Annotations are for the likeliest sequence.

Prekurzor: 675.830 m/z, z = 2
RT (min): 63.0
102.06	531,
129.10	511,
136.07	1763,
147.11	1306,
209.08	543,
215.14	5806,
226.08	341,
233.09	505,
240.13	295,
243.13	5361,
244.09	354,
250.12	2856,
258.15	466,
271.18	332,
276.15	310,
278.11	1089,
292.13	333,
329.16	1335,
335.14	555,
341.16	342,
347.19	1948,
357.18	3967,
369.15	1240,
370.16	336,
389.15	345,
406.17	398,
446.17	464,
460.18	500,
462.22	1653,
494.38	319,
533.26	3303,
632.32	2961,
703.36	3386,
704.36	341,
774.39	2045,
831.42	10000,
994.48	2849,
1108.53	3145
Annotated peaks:
y9+ 831.42
a2+ 215.14
b2+ 243.13
b3+ 357.18
y7+ 703.36
y5+ 533.26
y11+ 1108.53
y6+ 632.32
int NY-CO 250.12
y10+ 994.48
y8+ 774.39
y3+ 347.19
Y immonium 136.07
y4+ 462.22
y1+ 147.11
int NY 278.11
int NYG 335.14
E immonium 102.06
y1-H2O+ 129.10
y2-H2O+ 258.15
int NYGA 406.17
int EN 244.09
int EN-H2O 226.08
int YGA 292.13
y2+ 276.15
Top candidate: LENYGAAVADAEK (99%)
Modifications: none; Monoisotopic mass: 1349.6463 Da; Explained intensity: 89%; Cleavages seen: 11 of 12; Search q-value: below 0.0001; Protein match: Serine/threonine-protein phosphatase 5 (CHLRE_07g326800v5, A8IHM8); Order taken from the database: L1-E2

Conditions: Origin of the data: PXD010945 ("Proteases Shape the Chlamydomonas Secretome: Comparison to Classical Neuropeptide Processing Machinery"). Taxon: Chlamydomonas reinhardtii. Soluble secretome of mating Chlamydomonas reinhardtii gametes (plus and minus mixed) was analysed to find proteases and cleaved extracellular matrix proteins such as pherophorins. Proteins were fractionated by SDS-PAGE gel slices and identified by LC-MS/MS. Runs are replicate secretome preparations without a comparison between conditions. The sample: material: soluble secretome of mating gametes; extract: SDS-PAGE gel slice, tryptic digest. The enzyme used for digestion was trypsin. The instrument was Orbitrap Fusion.